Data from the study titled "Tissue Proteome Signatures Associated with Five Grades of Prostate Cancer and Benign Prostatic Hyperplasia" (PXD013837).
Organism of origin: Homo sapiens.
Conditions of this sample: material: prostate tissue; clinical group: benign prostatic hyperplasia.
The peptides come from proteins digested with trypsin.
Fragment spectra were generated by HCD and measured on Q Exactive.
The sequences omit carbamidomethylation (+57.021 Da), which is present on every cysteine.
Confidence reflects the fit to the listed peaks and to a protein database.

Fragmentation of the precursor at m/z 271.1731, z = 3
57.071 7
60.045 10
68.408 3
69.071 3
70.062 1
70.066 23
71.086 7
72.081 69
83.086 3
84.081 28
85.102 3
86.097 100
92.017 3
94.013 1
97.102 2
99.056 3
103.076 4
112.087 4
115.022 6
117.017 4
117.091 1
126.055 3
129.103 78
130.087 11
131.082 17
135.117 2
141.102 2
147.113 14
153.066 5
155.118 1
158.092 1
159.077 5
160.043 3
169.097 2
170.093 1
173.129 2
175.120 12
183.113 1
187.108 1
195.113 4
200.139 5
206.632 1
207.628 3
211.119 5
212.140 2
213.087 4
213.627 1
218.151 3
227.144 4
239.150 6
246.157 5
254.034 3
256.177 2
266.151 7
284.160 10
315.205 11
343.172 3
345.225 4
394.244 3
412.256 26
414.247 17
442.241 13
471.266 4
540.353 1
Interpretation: LSAKPPAK - 99%
PTMs: none
Chemical formula: C37H66N10O10
Calculated mass: 810.4963 Da
Matched intensity: 55%
Cleavages seen: 5 of 7
Protein: Non-histone chromosomal protein HMG-14 (HMGN1, P05114)
Measured neutral mass: 810.497 Da
Matched peaks:
57.071 7 ?
60.045 10 immonium S
68.408 3 ?
69.071 3 ?
70.062 1 ?
70.066 23 immonium P
71.086 7 ?
72.081 69 ?
83.086 3 ?
84.081 28 immonium K-NH3
85.102 3 ?
86.097 100 immonium L/I
92.017 3 ?
94.013 1 ?
97.102 2 ?
99.056 3 ?
103.076 4 ?
112.087 4 ?
115.022 6 ?
117.017 4 ?
117.091 1 ?
126.055 3 ?
129.103 78 y1-H2O
130.087 11 y1-NH3
131.082 17 ?
135.117 2 ?
141.102 2 ?
147.113 14 y1
153.066 5 ?
155.118 1 ?
158.092 1 ?
159.077 5 ?
160.043 3 ?
169.097 2 ?
170.093 1 ?
173.129 2 a2
175.120 12 ?
183.113 1 b2-H2O
187.108 1 ?
195.113 4 ?
200.139 5 y2-H2O
206.632 1 y4++
207.628 3 ?
211.119 5 ?
212.140 2 ?
213.087 4 ?
213.627 1 ?
218.151 3 y2
227.144 4 ?
239.150 6 ?
246.157 5 ?
254.034 3 ?
256.177 2 ?
266.151 7 int(PPA)
284.160 10 ?
315.205 11 y3
343.172 3 ?
345.225 4 ?
394.244 3 y4-H2O
412.256 26 y4
414.247 17 ?
442.241 13 ?
471.266 4 ?
540.353 1 y5